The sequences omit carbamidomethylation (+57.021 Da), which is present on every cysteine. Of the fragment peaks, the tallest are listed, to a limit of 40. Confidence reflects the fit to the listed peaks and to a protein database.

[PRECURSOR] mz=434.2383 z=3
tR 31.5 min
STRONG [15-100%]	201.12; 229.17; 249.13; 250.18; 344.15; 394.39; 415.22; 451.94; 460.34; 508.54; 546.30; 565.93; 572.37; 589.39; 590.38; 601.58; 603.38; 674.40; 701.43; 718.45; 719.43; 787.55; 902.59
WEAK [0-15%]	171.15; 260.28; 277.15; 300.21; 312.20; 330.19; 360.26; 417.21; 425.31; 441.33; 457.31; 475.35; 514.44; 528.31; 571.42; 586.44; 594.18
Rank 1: VADIDLAGWGRK
Match probability: 99%
Modified residues: none; Molecular formula: C58H93N17O17; Monoisotopic mass: 1299.6935 Da; Explained intensity: 47%; Observed mass: 1299.693 Da; Order not fixed by the main ion series: G10-K12
Ions assigned:
  360.26 y3
  546.30 y4
  603.38 y5
  674.40 y6
  787.55 y7
  394.39 y7 2+
  902.59 y8
  451.94 y8 2+
  508.54 y9 2+
  565.93 y10 2+
  601.58 y11 2+
  171.15 b2
  528.31 y4-H2O

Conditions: Experimental condition: run type: fraction series; organism: Candidatus Nanohaloarchaeum antarcticus with Halorubrum lacusprofundi (enrichment co-culture); material: cells (whole cell protein extract); extract: SDS-PAGE gel slice, in-gel trypsin digest; fraction: gel slice 175-315 kDa. Digested with trypsin. Run on Orbitrap Fusion Lumos. Fragment masses are of low resolution, good to about 0.5 m/z.